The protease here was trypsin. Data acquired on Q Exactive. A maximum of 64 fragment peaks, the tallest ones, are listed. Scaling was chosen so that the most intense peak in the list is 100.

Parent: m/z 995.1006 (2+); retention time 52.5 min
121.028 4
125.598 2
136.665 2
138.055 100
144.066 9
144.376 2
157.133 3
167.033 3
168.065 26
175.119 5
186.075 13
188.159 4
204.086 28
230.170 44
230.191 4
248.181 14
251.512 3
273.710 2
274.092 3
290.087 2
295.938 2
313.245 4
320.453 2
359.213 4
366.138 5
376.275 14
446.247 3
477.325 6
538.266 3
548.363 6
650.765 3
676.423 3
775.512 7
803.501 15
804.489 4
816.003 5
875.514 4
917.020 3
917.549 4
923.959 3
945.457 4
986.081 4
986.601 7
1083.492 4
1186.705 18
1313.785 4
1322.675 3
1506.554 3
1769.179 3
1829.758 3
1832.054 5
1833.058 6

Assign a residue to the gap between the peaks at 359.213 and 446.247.
Gap of 87.034 observed, consistent with residue mass 87.032 for serine (S).

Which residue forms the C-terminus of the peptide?
K, that is, lysine.

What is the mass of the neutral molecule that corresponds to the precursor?
1988.187 Da = 2 × (m/z − 1.00728).

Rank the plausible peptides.
#1 (tmt)-ESK(tmt)PLTAQQATK(tmt): 99%

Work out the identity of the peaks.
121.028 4 n/a
125.598 2 n/a
136.665 2 n/a
138.055 100 n/a
144.066 9 n/a
144.376 2 n/a
157.133 3 n/a
167.033 3 n/a
168.065 26 n/a
175.119 5 n/a
186.075 13 n/a
188.159 4 n/a
204.086 28 n/a
230.170 44 cleaved tag
230.191 4 n/a
248.181 14 n/a
251.512 3 n/a
273.710 2 n/a
274.092 3 n/a
290.087 2 n/a
295.938 2 n/a
313.245 4 n/a
320.453 2 n/a
359.213 4 b1
366.138 5 n/a
376.275 14 y1
446.247 3 b2
477.325 6 y2
538.266 3 n/a
548.363 6 y3
650.765 3 n/a
676.423 3 y4
775.512 7 a3
803.501 15 b3
804.489 4 y5
816.003 5 y11^2+
875.514 4 y6
917.020 3 n/a
917.549 4 n/a
923.959 3 n/a
945.457 4 n/a
986.081 4 n/a
986.601 7 precursor-17^2+
1083.492 4 n/a
1186.705 18 y9
1313.785 4 b8
1322.675 3 n/a
1506.554 3 n/a
1769.179 3 n/a
1829.758 3 n/a
1832.054 5 n/a
1833.058 6 n/a

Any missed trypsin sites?
There are none.

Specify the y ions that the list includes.
y1, y2, y3, y4, y5, y6, y9 and y11.

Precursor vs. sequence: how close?
Theoretical m/z = 995.1010, thus error = -0.4 ppm.